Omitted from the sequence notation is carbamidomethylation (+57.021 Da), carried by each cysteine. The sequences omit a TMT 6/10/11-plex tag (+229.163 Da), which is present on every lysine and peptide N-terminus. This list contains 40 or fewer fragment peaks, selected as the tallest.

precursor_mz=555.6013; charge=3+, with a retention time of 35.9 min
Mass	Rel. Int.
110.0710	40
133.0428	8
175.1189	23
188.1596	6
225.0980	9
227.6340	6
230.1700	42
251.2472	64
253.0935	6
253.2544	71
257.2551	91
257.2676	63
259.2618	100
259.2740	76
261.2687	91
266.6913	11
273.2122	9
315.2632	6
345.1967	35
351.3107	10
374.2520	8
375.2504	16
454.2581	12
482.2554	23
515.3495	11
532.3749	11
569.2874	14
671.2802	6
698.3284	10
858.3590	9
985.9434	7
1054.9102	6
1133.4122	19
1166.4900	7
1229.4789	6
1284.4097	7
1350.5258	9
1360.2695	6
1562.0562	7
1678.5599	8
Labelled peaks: {"110.0710": "imm H", "133.0428": "imm C(cam)", "175.1189": "y1", "230.1700": "intact tag", "266.6913": "y2²⁺", "345.1967": "b1", "454.2581": "a2", "482.2554": "b2", "515.3495": "y2-NH3", "532.3749": "y2", "569.2874": "b3", "698.3284": "b4", "858.3590": "b5", "1133.4122": "b7"}
Sequences that fit: {"DHSECCDKR": "very strong"}
Calculated mass: 1663.7812 Da
Precursor error: +0.5 ppm
Share of listed intensity explained: 28%
Cleavages seen: 7 of 8
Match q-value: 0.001
Organism: Mytilus galloprovincialis
Neutral mass: 1663.782 Da

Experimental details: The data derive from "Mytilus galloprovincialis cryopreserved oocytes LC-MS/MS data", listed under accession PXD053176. Sampled organism(s): Mytilus galloprovincialis. Experimental condition: material: oocytes; multiplexed conditions: seawater control, DMSO 1.5 M, ethylene glycol 1.5 M, each cryoprotectant with flash freezing or monitored slow freezing; fraction: 1. Proteins were subjected to digestion with trypsin. The data come from LTQ Orbitrap Elite.